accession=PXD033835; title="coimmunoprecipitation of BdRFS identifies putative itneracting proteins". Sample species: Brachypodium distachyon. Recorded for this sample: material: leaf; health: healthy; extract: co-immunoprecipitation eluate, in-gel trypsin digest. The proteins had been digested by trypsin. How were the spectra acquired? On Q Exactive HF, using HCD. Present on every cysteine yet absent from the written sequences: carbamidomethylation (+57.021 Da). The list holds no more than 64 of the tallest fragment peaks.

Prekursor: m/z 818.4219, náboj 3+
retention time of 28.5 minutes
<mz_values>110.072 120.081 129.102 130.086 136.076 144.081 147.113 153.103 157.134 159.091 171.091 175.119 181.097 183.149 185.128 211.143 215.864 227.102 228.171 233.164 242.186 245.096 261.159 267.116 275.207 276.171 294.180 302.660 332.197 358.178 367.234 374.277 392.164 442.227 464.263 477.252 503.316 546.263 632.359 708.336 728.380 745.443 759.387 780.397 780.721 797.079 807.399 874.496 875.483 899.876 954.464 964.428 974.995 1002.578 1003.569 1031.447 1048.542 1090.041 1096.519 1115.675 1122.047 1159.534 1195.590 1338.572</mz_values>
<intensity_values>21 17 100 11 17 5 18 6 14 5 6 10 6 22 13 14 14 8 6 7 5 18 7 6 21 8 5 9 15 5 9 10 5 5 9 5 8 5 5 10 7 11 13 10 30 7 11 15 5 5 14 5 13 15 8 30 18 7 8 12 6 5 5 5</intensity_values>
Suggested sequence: LPM(ox)FGCTDATQ(deam)VLKELEEVKK, high
PTMs: oxidation on M3 and deamidation on Q11; Elemental formula: C107H177N25O36S2; Monoisotopic mass: 2452.2230 Da; Precursor mass error: +8.5 ppm; Matched intensity: 50%; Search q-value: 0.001; Precursor neutral mass: 2452.244 Da
Peak assignments: 120.081 [imm F]; 129.102 [y1-H2O]; 130.086 [y1-NH3]; 147.113 [y1]; 183.149 [a2]; 211.143 [b2]; 275.207 [y2]; 294.180 [b3-CH4SO]; 358.178 [b3]; 374.277 [y3]; 392.164 [internal PM(ox)F]; 503.316 [y4]; 632.359 [y5]; 745.443 [y6]; 780.721 [y20³⁺]; 797.079 [prec-CH4SO³⁺]; 874.496 [y7]; 974.995 [y17²⁺]; 1002.578 [y8]; 1048.542 [y18²⁺]; 1090.041 [y19-CH4SO²⁺]; 1115.675 [y9]; 1122.047 [y19²⁺]; 1338.572 [b12]